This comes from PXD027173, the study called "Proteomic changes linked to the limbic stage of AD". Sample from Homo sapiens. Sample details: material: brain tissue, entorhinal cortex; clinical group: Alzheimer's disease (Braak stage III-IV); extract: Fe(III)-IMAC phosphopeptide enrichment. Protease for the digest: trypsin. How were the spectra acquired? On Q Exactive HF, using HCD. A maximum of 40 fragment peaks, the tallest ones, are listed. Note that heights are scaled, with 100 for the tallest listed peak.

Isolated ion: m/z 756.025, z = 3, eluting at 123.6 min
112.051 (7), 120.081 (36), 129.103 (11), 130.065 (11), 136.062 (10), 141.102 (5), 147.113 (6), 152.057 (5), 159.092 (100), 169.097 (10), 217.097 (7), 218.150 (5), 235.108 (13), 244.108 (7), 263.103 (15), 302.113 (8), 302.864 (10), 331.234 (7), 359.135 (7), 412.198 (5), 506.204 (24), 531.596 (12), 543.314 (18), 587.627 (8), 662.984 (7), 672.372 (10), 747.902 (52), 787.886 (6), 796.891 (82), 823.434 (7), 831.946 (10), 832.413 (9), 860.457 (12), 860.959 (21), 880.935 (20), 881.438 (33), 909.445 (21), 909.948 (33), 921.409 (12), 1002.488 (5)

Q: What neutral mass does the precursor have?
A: Take the m/z, subtract 1.00728, multiply what remains by 3, and you get 2265.053 Da.

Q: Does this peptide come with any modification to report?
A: Yes, the following: phosphorylation on S15.

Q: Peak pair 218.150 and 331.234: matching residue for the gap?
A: A residue mass of 113.084, that of leucine or isoleucine (L/I), matches the observed gap of 113.084.

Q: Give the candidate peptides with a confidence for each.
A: FDWGPAPPTTFKPNS[Phospho]PDLAK
Confidence in the match: 0.99

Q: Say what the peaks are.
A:
159.092 imm(W)
796.891 y14 2+
747.902 y14-H3PO4 2+
120.081 imm(F)
909.948 y17 2+ isotope
881.438 y16 2+ isotope
506.204 b4
909.445 y17 2+
860.959 y17-H3PO4 2+ isotope
880.935 y16 2+
543.314 y5
263.103 b2
235.108 a2
921.409 y8
860.457 y17-H3PO4 2+
129.103 y1-H2O
831.946 y16-H3PO4 2+
169.097 internal PA
672.372 internal PPTTFK
832.413 y15 2+
302.113 internal DW
823.434 y8-H3PO4
331.234 y3
359.135 internal DWG
244.108 internal WG
147.113 y1
787.886 y14-H2O 2+
218.150 y2
1002.488 y18 2+
141.102 internal PA-CO
412.198 internal WGPA

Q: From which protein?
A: Protocadherin-9 (PCDH9, Q9HC56), residues 918 to 937.